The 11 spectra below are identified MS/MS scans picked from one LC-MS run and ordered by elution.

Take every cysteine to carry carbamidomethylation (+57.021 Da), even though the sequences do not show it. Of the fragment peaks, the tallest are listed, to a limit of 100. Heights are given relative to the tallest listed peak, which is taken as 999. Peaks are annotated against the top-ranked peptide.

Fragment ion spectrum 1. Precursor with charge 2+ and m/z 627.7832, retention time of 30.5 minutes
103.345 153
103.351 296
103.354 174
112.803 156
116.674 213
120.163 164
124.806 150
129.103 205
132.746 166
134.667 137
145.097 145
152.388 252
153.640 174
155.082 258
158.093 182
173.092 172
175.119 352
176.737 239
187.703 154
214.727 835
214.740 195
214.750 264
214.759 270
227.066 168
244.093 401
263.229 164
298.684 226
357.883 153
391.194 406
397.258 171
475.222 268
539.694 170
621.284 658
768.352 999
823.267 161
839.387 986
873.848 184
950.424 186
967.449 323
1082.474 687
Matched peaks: 175.119 y1 +R; 391.194 y3 +SE; 621.284 y5 +TE; 768.352 y6 +F; 839.387 y7 +A; 967.449 y8 +Q; 1082.474 y9 +D; 173.092 b2 +AT; 158.093 y1-NH3; 950.424 y8-NH3; 475.222 y8-H2O++; 155.082 b2-H2O; 145.097 a2; 244.093 DQ internal
Best candidate: ATDQAFTESER 0.99
Formula: C51H79N15O22
Calculated monoisotopic mass: 1253.5524 Da
Mass error: -0.4 ppm
Cleavages seen: 7 of 10

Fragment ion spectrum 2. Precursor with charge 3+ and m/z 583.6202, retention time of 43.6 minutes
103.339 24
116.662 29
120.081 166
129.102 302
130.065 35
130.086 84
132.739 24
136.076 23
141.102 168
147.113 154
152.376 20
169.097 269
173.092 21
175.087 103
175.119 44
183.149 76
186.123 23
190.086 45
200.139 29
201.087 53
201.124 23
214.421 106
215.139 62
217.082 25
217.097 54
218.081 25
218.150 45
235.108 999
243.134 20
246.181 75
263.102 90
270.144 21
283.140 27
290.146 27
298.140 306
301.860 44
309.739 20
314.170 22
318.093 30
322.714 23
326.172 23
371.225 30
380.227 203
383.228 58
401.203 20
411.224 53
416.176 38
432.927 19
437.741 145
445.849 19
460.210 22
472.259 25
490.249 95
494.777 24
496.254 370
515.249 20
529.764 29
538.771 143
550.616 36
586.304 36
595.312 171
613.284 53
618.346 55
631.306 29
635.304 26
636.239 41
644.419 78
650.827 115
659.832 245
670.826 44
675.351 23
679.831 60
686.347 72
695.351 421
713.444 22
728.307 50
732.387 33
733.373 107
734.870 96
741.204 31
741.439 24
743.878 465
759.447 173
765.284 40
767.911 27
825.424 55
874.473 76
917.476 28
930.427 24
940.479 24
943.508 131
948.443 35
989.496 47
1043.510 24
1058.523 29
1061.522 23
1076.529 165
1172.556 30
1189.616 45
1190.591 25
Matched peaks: 147.113 y1 +K; 218.150 y2 +A; 644.419 y6; 322.714 y6++; 759.447 y7 +D; 380.227 y7++; 874.473 y8 +D; 437.741 y8++; 989.496 y9 +D; 1076.529 y10 +S; 538.771 y10++; 1189.616 y11 +I; 595.312 y11++; 659.832 y12++ +E; 695.351 y13++ +A; 743.878 y14++ +P; 496.254 y14+++; 263.102 b2 +DF; 129.102 y1-H2O; 130.086 y1-NH3; 200.139 y2-H2O; 201.124 y2-NH3; 741.439 y7-H2O; 371.225 y7-H2O++; 1058.523 y10-H2O; 529.764 y10-H2O++; 586.304 y11-H2O++; 650.827 y12-H2O++; 686.347 y13-H2O++; 734.870 y14-H2O++; 235.108 a2; 141.102 PA-CO internal; 169.097 PA internal; 173.092 AE-CO internal; 201.087 AE internal; 215.139 EI-CO internal; 243.134 EI internal; 298.140 PAE internal; 314.170 AEI internal; 318.093 SDD internal; 401.203 AEIS internal; 411.224 PAEI internal; 613.284 PAEISD internal; 120.081 immonium F
Best candidate: DFPAEISDDDRKAAAK 0.99
Formula: C74H117N21O28
Calculated monoisotopic mass: 1747.8377 Da
Mass error: +0.6 ppm
Cleavages seen: 11 of 15
From protein: Uncharacterized protein (AWC38_SpisGene4534, A0A2B4SQ90)

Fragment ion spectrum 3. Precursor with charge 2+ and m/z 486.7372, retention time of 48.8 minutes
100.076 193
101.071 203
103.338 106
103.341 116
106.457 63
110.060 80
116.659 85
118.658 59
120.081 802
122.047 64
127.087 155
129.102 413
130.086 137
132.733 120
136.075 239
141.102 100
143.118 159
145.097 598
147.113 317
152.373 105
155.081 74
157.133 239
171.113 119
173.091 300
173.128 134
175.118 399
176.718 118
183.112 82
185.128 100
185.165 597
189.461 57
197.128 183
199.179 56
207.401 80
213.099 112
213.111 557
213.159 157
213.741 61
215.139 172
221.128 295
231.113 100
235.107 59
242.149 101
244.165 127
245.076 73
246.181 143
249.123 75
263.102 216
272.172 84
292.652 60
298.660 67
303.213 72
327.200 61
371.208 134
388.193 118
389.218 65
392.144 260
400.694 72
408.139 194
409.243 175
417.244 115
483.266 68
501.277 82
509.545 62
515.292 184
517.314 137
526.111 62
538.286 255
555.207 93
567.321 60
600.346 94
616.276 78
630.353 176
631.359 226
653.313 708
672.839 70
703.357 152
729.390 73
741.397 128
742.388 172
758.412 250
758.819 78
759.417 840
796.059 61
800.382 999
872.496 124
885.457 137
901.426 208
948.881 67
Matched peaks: 147.113 y1 +K; 246.181 y2 +V; 409.243 y3 +Y; 538.286 y4 +E; 653.313 y5 +D; 800.382 y6 +F; 400.694 y6++; 901.426 y7 +T; 173.091 b2 +AT; 129.102 y1-H2O; 130.086 y1-NH3; 155.081 b2-H2O; 145.097 a2; 392.144 FDE internal; 408.139 DEY internal; 555.207 FDEY internal; 120.081 immonium F; 136.075 immonium Y
Best candidate: ATFDEYVK 0.99
Formula: C45H65N9O15
Calculated monoisotopic mass: 971.4600 Da
Mass error: -0.2 ppm
Cleavages seen: 7 of 7
From protein: Annexin (ANXA7, A0A2B4SSD9)

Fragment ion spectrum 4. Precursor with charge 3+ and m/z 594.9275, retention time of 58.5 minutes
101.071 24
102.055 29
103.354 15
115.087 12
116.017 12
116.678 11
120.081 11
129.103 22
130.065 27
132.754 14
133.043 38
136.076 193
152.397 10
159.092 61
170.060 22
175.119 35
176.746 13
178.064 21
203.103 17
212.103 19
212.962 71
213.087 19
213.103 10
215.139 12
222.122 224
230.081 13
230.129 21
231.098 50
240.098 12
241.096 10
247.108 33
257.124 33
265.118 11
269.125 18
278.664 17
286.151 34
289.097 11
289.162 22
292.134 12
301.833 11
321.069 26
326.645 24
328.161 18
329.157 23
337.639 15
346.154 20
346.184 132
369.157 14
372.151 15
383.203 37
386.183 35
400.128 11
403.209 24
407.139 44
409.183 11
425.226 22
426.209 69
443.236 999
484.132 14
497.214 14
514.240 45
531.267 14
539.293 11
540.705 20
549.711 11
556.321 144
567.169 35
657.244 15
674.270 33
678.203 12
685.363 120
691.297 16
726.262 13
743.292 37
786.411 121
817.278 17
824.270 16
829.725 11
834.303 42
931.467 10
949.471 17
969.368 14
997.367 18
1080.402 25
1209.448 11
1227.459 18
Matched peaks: 175.119 y1 +R; 289.162 y3 +GG; 346.184 y4 +G; 443.236 y5 +P; 222.122 y5++; 556.321 y6 +I; 278.664 y6++; 685.363 y7 +E; 786.411 y8 +T; 949.471 y9 +Y; 386.183 b3 +WAQ; 514.240 b4 +Q; 674.270 b5 +C; 834.303 b6 +C; 997.367 b7 +Y; 1227.459 b9 +TE; 329.157 y4-NH3; 426.209 y5-NH3; 539.293 y6-NH3; 931.467 y9-H2O; 369.157 b3-NH3; 497.214 b4-NH3; 657.244 b5-NH3; 817.278 b6-NH3; 1080.402 b8-H2O; 1209.448 b9-H2O; 230.129 a2; 969.368 a7; 203.103 TE-CO internal; 212.103 PGG internal; 213.087 TE-H2O internal; 231.098 TE internal; 247.108 YT-H2O internal; 257.124 QQ internal; 265.118 YT internal; 269.125 PGGG internal; 289.097 QC internal; 321.069 CC internal; 328.161 AQQ internal; 484.132 CCY internal; 101.071 immonium Q; 102.055 immonium E; 133.043 immonium C(cam); 136.076 immonium Y; 159.092 immonium W
Best candidate: WAQQCCYTEIPGGGR 0.99
Formula: C75H111N23O24S2
Calculated monoisotopic mass: 1781.7614 Da
Mass error: -0.4 ppm
Cleavages seen: 11 of 14

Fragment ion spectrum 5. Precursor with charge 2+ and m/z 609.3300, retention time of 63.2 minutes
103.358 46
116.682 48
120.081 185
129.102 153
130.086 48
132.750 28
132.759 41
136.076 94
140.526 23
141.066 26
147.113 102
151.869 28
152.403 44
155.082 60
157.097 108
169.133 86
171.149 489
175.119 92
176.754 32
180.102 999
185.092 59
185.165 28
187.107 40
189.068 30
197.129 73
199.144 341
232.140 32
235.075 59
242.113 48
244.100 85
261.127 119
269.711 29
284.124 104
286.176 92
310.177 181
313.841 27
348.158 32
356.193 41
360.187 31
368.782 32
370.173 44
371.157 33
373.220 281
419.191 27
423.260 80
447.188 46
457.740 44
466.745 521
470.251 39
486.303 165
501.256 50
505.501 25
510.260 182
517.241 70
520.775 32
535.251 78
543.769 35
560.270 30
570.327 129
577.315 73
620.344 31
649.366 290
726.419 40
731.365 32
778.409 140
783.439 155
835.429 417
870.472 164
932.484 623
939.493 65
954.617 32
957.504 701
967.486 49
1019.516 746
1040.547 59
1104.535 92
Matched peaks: 175.119 y1 +R; 373.220 y3 +PT; 486.303 y4 +L; 649.366 y5 +Y; 778.409 y6 +E; 835.429 y7 +G; 932.484 y8 +P; 466.745 y8++; 1019.516 y9 +S; 510.260 y9++; 199.144 b2 +VV; 286.176 b3 +S; 356.193 y3-NH3; 457.740 y8-H2O++; 501.256 y9-H2O++; 171.149 a2; 155.082 PG internal; 157.097 SP-CO internal; 185.092 SP internal; 187.107 VS internal; 242.113 SPG internal; 284.124 PGE internal; 371.157 SPGE internal; 447.188 PGEY internal; 560.270 PGEYL internal; 136.076 immonium Y
Best candidate: VVSPGEYLPTR 0.99
Formula: C55H88N14O17
Calculated monoisotopic mass: 1216.6452 Da
Mass error: +0.2 ppm
Cleavages seen: 8 of 10
From protein: Carboxylic ester hydrolase (ACHE, A0A2B4SCH6)

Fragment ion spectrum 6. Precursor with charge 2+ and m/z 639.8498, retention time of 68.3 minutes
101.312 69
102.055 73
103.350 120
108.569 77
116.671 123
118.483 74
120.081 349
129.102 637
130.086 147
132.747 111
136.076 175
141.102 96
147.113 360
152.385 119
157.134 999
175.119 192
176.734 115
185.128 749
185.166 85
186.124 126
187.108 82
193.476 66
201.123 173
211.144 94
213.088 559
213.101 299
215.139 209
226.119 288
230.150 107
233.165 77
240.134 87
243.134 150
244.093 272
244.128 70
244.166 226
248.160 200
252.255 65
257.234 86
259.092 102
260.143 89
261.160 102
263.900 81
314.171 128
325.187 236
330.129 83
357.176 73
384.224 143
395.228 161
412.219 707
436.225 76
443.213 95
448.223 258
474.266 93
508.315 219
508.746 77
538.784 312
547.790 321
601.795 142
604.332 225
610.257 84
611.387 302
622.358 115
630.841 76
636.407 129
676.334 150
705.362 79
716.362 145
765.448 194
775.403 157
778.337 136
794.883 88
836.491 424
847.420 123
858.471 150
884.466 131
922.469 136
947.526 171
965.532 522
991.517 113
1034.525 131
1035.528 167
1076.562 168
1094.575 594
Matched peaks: 147.113 y1 +K; 248.160 y2 +T; 395.228 y3 +F; 508.315 y4 +L; 636.407 y5 +K; 765.448 y6 +E; 836.491 y7 +A; 965.532 y8 +E; 1094.575 y9 +E; 547.790 y9++; 604.332 y10++ +L; 185.128 b2 +AL; 314.171 b3 +E; 443.213 b4 +E; 884.466 b8; 129.102 y1-H2O; 130.086 y1-NH3; 230.150 y2-H2O; 947.526 y8-H2O; 474.266 y8-H2O++; 1076.562 y9-H2O; 538.784 y9-H2O++; 157.134 a2; 630.841 p-H2O++; 215.139 LE-CO internal; 233.165 LF-CO internal; 243.134 LE internal; 259.092 EE internal; 261.160 LF internal; 330.129 EEA internal; 102.055 immonium E; 120.081 immonium F
Best candidate: ALEEAEKLFTK 0.99
Formula: C58H95N13O19
Calculated monoisotopic mass: 1277.6867 Da
Mass error: -1.3 ppm
Cleavages seen: 10 of 10

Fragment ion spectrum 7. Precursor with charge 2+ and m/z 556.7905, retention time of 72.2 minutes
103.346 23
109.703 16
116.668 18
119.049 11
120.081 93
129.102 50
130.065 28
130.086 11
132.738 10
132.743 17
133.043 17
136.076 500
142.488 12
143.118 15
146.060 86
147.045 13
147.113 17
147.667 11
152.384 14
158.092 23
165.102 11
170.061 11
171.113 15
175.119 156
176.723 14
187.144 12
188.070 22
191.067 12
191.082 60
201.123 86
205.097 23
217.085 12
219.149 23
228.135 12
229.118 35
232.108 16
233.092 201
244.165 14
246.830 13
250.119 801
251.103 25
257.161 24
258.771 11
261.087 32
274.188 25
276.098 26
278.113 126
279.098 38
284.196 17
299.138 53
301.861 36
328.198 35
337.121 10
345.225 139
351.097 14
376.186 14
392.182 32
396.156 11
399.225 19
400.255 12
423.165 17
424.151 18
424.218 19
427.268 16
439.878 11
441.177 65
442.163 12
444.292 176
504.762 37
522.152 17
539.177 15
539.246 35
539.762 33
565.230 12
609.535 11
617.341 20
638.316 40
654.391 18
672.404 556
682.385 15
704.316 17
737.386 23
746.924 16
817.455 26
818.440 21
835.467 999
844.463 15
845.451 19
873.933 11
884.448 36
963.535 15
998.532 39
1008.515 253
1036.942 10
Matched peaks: 175.119 y1 +R; 274.188 y2 +V; 345.225 y3 +A; 444.292 y4 +V; 672.404 y6 +DL; 835.467 y7 +Y; 998.532 y8 +Y; 278.113 b2 +NY; 441.177 b3 +Y; 158.092 y1-NH3; 257.161 y2-NH3; 328.198 y3-NH3; 427.268 y4-NH3; 654.391 y6-H2O; 817.455 y7-H2O; 818.440 y7-NH3; 261.087 b2-NH3; 423.165 b3-H2O; 424.151 b3-NH3; 539.177 b4-NH3; 250.119 a2; 143.118 VA-CO internal; 171.113 VA internal; 201.123 DL-CO internal; 229.118 DL internal; 251.103 YD-CO internal; 279.098 YD internal; 284.196 LVA internal; 392.182 YDL internal; 399.225 DLVA internal; 442.163 YYD internal; 136.076 immonium Y
Best candidate: NYYDLVAVR 0.99
Formula: C51H77N13O15
Calculated monoisotopic mass: 1111.5662 Da
Mass error: +0.2 ppm
Cleavages seen: 7 of 8
From protein: Protocadherin fat-like protein (L7VWL0)

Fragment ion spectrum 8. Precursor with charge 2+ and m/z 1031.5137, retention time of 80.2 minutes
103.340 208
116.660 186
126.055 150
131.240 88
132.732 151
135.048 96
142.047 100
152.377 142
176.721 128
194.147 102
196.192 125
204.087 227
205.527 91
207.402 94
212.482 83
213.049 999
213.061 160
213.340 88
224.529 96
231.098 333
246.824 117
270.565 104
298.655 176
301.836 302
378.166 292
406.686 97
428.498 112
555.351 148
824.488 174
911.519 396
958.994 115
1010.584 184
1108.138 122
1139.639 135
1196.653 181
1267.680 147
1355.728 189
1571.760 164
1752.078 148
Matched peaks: 555.351 y5; 824.488 y8 +PTA; 911.519 y9 +S; 1010.584 y10 +V; 1139.639 y11 +E; 1196.653 y12 +G; 1267.680 y13 +A; 231.098 b2 +TE; 378.166 b3 +F
Best candidate: TEFLGCSAGEVSPTAPTPLK 0.99
Formula: C90H144N22O31S
Calculated monoisotopic mass: 2061.0089 Da
Mass error: +1.9 ppm
Cleavages seen: 9 of 19
From protein: Disintegrin and metalloproteinase domain-containing protein 9 (ADAM9, A0A2B4RAW4)

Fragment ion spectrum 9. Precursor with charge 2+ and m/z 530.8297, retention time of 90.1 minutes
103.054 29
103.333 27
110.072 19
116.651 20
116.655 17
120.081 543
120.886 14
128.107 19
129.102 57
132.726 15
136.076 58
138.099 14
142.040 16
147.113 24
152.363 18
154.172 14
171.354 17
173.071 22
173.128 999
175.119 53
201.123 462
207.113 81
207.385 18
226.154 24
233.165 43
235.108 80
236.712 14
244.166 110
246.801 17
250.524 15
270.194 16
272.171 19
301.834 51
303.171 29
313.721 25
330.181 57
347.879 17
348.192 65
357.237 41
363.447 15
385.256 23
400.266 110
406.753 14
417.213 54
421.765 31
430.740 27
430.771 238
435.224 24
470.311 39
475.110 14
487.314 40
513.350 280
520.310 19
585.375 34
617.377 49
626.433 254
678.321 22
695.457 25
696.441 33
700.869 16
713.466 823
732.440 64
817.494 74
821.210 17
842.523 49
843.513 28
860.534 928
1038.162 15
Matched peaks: 147.113 y1 +K; 244.166 y2 +P; 400.266 y3 +R; 513.350 y4 +L; 626.433 y5 +L; 313.721 y5++; 713.466 y6 +S; 357.237 y6++; 860.534 y7 +F; 430.771 y7++; 487.314 y8++ +L; 201.123 b2 +SL; 348.192 b3 +F; 435.224 b4 +S; 817.494 b7 +LLR; 129.102 y1-H2O; 226.154 y2-H2O; 695.457 y6-H2O; 696.441 y6-NH3; 842.523 y7-H2O; 843.513 y7-NH3; 421.765 y7-H2O++; 330.181 b3-H2O; 417.213 b4-H2O; 173.128 a2; 207.113 FS-CO internal; 235.108 FS internal; 270.194 LR internal; 470.311 SLLR internal; 120.081 immonium F
Best candidate: SLFSLLRPK 0.99
Formula: C50H85N13O12
Calculated monoisotopic mass: 1059.6441 Da
Mass error: +0.7 ppm
Cleavages seen: 8 of 8
From protein: Vitellogenin (AWC38_SpisGene2954, A0A2B4SSW5)

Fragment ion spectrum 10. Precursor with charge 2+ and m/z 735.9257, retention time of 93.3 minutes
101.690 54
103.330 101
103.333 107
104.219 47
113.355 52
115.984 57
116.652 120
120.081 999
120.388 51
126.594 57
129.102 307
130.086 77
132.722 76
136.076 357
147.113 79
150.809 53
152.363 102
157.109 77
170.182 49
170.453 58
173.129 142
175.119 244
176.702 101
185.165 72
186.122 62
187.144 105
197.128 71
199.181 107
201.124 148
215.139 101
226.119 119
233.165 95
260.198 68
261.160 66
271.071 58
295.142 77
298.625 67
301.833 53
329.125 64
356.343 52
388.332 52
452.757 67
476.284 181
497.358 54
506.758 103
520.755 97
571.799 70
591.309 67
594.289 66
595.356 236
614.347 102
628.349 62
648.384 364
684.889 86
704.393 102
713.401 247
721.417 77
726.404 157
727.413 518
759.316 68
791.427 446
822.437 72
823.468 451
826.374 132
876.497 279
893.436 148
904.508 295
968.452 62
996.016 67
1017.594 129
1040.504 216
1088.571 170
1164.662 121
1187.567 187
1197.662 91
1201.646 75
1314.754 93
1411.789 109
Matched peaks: 175.119 y1 +R; 648.384 y6; 876.497 y8 +ID; 1088.571 y10 +PD; 1201.646 y11 +I; 1314.754 y12 +I; 595.356 b5; 823.468 b7 +ID; 1197.662 b11; 157.109 y1-H2O; 727.413 p-NH3++; 120.081 immonium F
Best candidate: RIIPDIDVGFAVR 0.99
Formula: C67H111N19O18
Calculated monoisotopic mass: 1469.8354 Da
Mass error: +1.0 ppm
Cleavages seen: 7 of 12
From protein: Hemicentin-1 (HMCN1, A0A2B4SKM3)

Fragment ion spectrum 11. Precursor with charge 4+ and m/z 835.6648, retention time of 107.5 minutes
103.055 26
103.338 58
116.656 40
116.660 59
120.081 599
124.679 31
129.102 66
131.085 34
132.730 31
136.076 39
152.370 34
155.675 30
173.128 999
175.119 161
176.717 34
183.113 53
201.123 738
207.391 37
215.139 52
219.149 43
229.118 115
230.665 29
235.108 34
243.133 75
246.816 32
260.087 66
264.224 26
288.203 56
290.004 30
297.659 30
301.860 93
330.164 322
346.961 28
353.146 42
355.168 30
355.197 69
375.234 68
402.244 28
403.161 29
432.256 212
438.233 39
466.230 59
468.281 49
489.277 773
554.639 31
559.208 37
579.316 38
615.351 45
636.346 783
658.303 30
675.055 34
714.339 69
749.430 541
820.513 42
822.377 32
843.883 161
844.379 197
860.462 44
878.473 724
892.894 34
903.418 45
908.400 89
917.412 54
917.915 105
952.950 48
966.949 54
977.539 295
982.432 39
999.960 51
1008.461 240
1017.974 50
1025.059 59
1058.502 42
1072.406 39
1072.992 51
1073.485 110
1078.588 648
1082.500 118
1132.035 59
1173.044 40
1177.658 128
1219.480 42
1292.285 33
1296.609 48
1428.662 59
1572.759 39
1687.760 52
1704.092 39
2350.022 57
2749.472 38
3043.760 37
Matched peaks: 175.119 y1 +R; 288.203 y2 +L; 375.234 y3 +S; 432.256 y4 +G; 489.277 y5 +G; 636.346 y6 +F; 749.430 y7 +L; 878.473 y8 +E; 977.539 y9 +V; 1078.588 y10 +T; 1177.658 y11 +V; 201.123 b2 +TV; 330.164 b3 +E; 1008.461 b20++; 860.462 y8-H2O; 183.113 b2-H2O; 1072.992 b21-H2O++; 1073.485 b21-NH3++; 1173.044 b23-H2O++; 173.128 a2; 215.139 EL-CO internal; 229.118 VE internal; 243.133 EL internal; 260.087 SGD internal; 355.197 PSGL internal; 468.281 PSGLL internal; 615.351 PSGLLF internal; 120.081 immonium F
Best candidate: TVEPSGLLFHTQM(ox)GGGQSGDFVTVELFGGSLR 0.90
Formula: C147H227N39O48S
Calculated monoisotopic mass: 3338.6241 Da
Mass error: +1.8 ppm
Cleavages seen: 14 of 31
From protein: Contactin-associated protein-like 2 (Cntnap2, A0A2B4SVV2)

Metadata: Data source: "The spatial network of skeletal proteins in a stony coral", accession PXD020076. The specimen is from Stylophora pistillata. The sample: material: skeleton (cleaned skeletal powder); treatment: BS3 cross-linking; extract: EDTA-soluble skeletal organic matrix. enzyme=trypsin. These spectra were measured on Q Exactive HF.